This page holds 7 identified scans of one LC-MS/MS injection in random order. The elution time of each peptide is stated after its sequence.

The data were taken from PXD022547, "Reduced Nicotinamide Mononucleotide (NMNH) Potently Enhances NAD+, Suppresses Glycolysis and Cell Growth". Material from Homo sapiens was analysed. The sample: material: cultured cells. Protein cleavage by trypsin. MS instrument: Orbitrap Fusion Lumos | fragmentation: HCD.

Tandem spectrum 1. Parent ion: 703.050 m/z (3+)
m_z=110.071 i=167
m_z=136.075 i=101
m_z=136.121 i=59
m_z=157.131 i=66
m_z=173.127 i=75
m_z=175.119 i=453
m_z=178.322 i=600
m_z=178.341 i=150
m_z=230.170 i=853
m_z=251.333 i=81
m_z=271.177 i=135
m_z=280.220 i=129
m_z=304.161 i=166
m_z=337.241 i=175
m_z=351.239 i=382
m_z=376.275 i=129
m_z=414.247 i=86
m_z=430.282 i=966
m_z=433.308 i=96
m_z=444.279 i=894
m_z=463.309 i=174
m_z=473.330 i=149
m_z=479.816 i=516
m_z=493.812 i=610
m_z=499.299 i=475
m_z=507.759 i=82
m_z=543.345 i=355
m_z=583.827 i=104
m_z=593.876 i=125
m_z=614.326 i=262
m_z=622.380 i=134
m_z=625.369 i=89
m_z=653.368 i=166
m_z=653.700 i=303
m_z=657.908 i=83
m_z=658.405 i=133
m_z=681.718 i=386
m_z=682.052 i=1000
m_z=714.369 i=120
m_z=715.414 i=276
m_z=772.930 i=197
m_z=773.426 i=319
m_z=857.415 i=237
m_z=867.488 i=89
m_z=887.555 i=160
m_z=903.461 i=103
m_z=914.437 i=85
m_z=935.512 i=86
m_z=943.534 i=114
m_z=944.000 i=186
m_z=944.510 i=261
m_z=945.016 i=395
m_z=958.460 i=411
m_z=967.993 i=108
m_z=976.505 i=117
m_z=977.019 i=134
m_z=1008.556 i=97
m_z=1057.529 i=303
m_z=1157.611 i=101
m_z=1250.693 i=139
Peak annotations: 175.119 = y1+, 351.239 = b2++, 887.555 = b3+, 444.279 = b3++, 493.812 = b4++, 543.345 = b5++, 593.876 = b6++, 622.380 = b7++, 657.908 = b8++, 715.414 = b9++, 772.930 = b10++, 271.177 = y2-NH3+, 499.299 = y4-CH4SO+, 614.326 = y5-CH4SO+, 857.415 = y8-CH4SO+, 958.460 = y9-CH4SO+, 1057.529 = y10-CH4SO+, 681.718 = parent-CH4SO+++, 230.170 = tag ion, 658.405 = b8++ iso1, 773.426 = b10++ iso1
Rank 1: [TMT6plex]-K[TMT6plex]NWVVTGADDM[Oxidation]QIR (confidence 99%)
tR = 46.3 min

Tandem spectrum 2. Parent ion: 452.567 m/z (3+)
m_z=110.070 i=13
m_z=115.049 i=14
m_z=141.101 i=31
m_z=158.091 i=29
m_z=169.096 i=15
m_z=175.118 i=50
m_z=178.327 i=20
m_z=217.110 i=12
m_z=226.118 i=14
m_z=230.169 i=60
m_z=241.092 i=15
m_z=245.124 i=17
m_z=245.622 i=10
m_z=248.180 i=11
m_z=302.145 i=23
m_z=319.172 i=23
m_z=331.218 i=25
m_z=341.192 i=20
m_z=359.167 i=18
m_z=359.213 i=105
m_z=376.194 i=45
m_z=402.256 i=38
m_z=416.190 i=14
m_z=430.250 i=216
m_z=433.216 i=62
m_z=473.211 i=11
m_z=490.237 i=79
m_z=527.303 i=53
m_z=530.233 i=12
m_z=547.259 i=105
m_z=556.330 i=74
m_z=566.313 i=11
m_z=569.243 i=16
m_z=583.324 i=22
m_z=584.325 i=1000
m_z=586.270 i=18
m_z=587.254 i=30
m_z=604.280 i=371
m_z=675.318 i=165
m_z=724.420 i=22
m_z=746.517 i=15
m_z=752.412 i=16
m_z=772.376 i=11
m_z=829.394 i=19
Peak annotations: 175.118 = y1+, 319.172 = y3+, 376.194 = y4+, 433.216 = y5+, 217.110 = y5++, 490.237 = y6+, 245.622 = y6++, 547.259 = y7+, 604.280 = y8+, 675.318 = y9+, 772.376 = y10+, 829.394 = y11+, 359.213 = b1+, 430.250 = b2+, 527.303 = b3+, 584.325 = b4+, 752.412 = b6+, 158.091 = y1-NH3+, 245.124 = y2-NH3+, 302.145 = y3-NH3+, 359.167 = y4-NH3+, 416.190 = y5-NH3+, 473.211 = y6-NH3+, 530.233 = y7-NH3+, 586.270 = y8-H2O+, 587.254 = y8-NH3+, 566.313 = b4-H2O+, 331.218 = a1+, 402.256 = a2+, 556.330 = a4+, 724.420 = a6+, 115.049 = int(GG), 141.101 = int(AP-CO), 169.096 = int(AP), 226.118 = int(APG), 230.169 = tag ion
Rank 1: [TMT6plex]-EAPGPAGGGGGGSR (confidence 99%)
tR = 19.0 min

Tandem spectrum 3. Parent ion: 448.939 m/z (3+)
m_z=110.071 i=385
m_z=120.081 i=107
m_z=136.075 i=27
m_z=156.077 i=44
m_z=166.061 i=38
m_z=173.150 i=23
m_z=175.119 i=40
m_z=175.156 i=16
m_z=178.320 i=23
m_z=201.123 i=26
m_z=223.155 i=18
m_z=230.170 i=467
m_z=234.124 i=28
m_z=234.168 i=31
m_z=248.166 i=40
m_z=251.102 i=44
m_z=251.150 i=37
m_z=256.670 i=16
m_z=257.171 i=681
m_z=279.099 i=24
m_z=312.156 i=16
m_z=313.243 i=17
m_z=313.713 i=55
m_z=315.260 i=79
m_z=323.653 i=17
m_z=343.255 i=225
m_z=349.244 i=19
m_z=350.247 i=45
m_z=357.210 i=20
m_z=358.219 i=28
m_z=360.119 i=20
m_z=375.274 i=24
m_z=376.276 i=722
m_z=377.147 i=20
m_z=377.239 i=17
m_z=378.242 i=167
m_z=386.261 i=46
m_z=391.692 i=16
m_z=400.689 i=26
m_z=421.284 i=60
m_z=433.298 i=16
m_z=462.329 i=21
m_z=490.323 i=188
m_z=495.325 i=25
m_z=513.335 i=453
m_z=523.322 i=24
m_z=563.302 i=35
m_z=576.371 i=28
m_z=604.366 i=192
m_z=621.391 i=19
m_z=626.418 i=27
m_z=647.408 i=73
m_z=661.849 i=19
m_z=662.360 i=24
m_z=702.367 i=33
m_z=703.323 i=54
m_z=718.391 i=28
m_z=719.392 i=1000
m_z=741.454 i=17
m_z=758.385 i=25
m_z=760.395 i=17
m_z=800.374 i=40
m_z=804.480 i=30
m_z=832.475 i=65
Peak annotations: 376.276 = y1+, 513.335 = y2+, 257.171 = y2++, 626.418 = y3+, 313.713 = y3++, 343.255 = b1+, 490.323 = b2+, 604.366 = b3+, 719.392 = b4+, 832.475 = b5+, 495.325 = y2-H2O+, 702.367 = b4-NH3+, 315.260 = a1+, 462.329 = a2+, 576.371 = a3+, 804.480 = a5+, 223.155 = int(IH-CO), 251.150 = int(IH), 377.147 = int(FND), 110.071 = immonium H, 120.081 = immonium F, 230.170 = tag ion
Rank 1: [TMT6plex]-LFNDIHK[TMT6plex] (confidence 99%)
tR = 46.4 min

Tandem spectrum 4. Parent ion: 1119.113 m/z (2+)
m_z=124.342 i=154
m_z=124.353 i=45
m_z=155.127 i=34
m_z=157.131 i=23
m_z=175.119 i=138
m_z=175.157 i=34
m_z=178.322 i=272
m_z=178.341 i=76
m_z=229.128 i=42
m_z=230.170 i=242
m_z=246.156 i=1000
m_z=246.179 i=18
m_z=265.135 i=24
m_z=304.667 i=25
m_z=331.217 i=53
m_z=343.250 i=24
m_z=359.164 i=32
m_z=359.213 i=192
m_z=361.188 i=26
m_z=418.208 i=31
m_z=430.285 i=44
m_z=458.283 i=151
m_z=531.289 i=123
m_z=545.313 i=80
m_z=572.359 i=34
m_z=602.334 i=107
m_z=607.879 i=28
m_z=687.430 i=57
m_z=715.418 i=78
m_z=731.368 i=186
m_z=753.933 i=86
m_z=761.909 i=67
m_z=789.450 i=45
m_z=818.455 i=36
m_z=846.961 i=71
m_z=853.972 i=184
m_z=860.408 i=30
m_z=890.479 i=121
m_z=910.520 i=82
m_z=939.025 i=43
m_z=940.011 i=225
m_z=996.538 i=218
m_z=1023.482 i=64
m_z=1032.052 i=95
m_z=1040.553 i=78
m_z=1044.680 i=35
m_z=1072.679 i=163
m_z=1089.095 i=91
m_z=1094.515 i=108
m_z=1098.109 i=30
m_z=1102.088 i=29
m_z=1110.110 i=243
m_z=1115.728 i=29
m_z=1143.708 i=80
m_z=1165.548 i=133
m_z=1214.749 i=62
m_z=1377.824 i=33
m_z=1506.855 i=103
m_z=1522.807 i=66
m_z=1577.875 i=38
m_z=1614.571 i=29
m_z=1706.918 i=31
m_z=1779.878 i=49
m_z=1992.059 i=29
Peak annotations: 175.119 = y1+, 246.156 = y2+, 361.188 = y3+, 418.208 = y4+, 531.289 = y5+, 731.368 = y7+, 860.408 = y8+, 1023.482 = y9+, 1094.515 = y10+, 1165.548 = y11+, 1522.807 = y12+, 761.909 = y12++, 818.455 = y13++, 846.961 = y14++, 890.479 = y15++, 940.011 = y16++, 359.213 = b1+, 458.283 = b2+, 545.313 = b3+, 602.334 = b4+, 715.418 = b5+, 1072.679 = b6+, 1143.708 = b7+, 1214.749 = b8+, 607.879 = b8++, 1377.824 = b9+, 1506.855 = b10+, 753.933 = b10++, 1577.875 = b11+, 789.450 = b11++, 1706.918 = b12+, 853.972 = b12++, 910.520 = b13++, 939.025 = b14++, 1992.059 = b15+, 996.538 = b15++, 1032.052 = b16++, 229.128 = y2-NH3+, 331.217 = a1+, 430.285 = a2+, 1044.680 = a6+, 1110.110 = parent-H2O++, 230.170 = tag ion
Rank 1: [TMT6plex]-EVSGIK[TMT6plex]AAYEAELGDAR (confidence 99%)
tR = 60.4 min

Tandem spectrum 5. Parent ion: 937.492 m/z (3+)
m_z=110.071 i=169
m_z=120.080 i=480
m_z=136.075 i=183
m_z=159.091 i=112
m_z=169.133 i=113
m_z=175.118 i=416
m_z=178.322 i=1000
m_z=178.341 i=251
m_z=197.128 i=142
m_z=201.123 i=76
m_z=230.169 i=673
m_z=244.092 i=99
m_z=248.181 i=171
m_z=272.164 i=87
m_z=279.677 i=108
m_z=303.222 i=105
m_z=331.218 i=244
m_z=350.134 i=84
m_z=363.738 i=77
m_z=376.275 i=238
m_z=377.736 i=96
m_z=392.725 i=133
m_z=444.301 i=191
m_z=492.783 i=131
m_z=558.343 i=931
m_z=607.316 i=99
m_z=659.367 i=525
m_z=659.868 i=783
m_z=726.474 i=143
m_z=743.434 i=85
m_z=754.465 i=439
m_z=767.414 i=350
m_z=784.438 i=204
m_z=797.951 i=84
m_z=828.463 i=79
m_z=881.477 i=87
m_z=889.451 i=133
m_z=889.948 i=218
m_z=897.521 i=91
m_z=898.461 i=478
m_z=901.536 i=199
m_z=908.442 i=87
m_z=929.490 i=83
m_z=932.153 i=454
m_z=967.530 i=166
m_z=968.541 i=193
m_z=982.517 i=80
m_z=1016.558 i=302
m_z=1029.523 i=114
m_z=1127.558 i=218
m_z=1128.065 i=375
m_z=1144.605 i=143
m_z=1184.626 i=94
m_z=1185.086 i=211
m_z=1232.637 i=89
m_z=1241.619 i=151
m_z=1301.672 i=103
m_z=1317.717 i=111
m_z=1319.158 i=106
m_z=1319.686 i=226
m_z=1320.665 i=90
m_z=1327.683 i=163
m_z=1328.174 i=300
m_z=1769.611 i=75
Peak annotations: 175.118 = y1+, 279.677 = y4++, 784.438 = y6+, 392.725 = y6++, 897.521 = y7+, 492.783 = y8++, 1317.717 = y11+, 659.367 = y11++, 331.218 = b1+, 444.301 = b2+, 558.343 = b3+, 754.465 = b5+, 901.536 = b6+, 1016.558 = b7+, 1144.605 = b8+, 767.414 = y6-NH3+, 967.530 = y8-NH3+, 889.451 = y15-NH3++, 303.222 = a1+, 726.474 = a5+, 350.134 = int(SFD), 120.080 = immonium F, 230.169 = tag ion, 659.868 = y11++ iso1, 889.948 = y15-NH3++ iso1, 968.541 = y8-NH3+ iso1
Rank 1: [TMT6plex]-TLNPVFDQSFDFSVSLPEVQRR (confidence 99%)
tR = 89.2 min

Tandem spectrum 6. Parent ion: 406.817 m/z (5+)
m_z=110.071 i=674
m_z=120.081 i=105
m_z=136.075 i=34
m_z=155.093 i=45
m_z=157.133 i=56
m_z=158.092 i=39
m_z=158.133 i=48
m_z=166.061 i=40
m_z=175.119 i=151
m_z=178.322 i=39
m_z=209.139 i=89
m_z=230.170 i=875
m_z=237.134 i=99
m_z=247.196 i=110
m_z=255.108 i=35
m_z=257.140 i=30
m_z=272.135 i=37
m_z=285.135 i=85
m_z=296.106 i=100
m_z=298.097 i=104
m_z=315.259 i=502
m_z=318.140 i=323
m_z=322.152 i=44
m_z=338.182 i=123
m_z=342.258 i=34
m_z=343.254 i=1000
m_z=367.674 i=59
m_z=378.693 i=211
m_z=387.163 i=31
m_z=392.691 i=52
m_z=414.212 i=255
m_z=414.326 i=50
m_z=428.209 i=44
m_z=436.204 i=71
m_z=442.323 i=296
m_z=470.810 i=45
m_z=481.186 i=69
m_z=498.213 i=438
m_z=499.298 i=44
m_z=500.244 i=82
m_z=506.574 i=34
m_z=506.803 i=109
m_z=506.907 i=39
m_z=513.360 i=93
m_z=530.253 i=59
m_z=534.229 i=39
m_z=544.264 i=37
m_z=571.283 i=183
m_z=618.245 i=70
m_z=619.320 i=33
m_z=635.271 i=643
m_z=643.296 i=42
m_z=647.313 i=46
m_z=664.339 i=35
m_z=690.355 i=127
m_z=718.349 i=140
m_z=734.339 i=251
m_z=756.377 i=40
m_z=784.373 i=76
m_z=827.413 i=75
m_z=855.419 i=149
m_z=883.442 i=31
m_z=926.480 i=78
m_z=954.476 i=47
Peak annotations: 175.119 = y1+, 338.182 = y2+, 498.213 = y3+, 635.271 = y4+, 318.140 = y4++, 734.339 = y5+, 367.674 = y5++, 436.204 = y6++, 506.574 = y11+++, 530.253 = y12+++, 343.254 = b1+, 442.323 = b2+, 513.360 = b3+, 506.803 = b7++, 619.320 = b13+++, 158.092 = y1-NH3+, 481.186 = y3-NH3+, 618.245 = y4-NH3+, 315.259 = a1+, 414.326 = a2+, 209.139 = int(HV-CO), 237.134 = int(HV), 257.140 = int(FH-CO), 272.135 = int(DR), 285.135 = int(FH), 298.097 = int(HC[Carbamidomethyl]), 387.163 = int(DRD), 500.244 = int(LDRD), 534.229 = int(DRDF), 110.071 = immonium H, 120.081 = immonium F, 136.075 = immonium Y, 230.170 = tag ion, 506.907 = y11+++ iso1
Rank 1: [TMT6plex]-IVALDRDFHVHC[Carbamidomethyl]YR (confidence 99%)
tR = 43.1 min

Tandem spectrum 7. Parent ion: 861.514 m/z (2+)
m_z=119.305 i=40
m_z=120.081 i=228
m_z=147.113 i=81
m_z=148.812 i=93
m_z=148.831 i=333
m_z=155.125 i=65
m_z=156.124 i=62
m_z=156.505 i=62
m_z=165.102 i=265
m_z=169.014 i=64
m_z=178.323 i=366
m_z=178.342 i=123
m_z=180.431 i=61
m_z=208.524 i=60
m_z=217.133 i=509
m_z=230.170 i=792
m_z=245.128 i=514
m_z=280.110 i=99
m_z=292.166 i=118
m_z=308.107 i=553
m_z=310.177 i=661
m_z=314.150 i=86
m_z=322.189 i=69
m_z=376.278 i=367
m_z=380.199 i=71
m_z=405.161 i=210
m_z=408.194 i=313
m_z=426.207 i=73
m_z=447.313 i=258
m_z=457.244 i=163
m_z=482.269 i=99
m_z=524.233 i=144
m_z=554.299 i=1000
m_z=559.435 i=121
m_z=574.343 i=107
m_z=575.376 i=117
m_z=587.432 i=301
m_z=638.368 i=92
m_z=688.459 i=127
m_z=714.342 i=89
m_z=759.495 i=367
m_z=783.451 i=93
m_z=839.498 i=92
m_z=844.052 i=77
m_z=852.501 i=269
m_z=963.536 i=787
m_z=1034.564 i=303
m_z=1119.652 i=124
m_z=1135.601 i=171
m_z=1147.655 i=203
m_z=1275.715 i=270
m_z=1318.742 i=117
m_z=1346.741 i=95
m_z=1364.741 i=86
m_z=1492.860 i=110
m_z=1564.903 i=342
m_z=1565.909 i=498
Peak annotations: 376.278 = y1+, 447.313 = y2+, 575.376 = y3+, 688.459 = y4+, 759.495 = y5+, 1135.601 = y8+, 587.432 = b1+, 963.536 = b4+, 482.269 = b4++, 1034.564 = b5+, 1147.655 = b6+, 1275.715 = b7+, 638.368 = b7++, 1346.741 = b8+, 559.435 = a1+, 852.501 = parent-H2O++, 230.170 = tag ion
Rank 1: [TMT6plex]-K[TMT6plex]TC[Carbamidomethyl]DALQAK[TMT6plex] (confidence 99%)
tR = 32.6 min